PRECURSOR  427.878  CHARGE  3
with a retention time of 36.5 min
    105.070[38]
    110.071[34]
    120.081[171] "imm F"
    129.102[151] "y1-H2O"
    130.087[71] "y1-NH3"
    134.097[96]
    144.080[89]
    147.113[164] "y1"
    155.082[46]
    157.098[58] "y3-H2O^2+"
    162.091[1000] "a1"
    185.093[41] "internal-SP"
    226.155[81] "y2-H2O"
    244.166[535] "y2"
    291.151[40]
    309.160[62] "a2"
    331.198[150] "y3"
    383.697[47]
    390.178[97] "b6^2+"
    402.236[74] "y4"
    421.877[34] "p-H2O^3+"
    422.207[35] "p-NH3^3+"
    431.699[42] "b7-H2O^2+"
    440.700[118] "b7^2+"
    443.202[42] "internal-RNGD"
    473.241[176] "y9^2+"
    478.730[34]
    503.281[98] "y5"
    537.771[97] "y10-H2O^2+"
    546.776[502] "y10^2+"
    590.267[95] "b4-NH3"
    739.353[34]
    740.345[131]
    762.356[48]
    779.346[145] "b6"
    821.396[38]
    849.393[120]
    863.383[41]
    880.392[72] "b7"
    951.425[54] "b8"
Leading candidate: [Acetyl]-FFRNGDTASPK (99%)
Chemical formula: C57H84N16O18
Theoretical neutral mass: 1280.6150 Da
Matched intensity: 83%

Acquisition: The sample was sourced from Homo sapiens. Cleaved with trypsin. Dissociation method: HCD.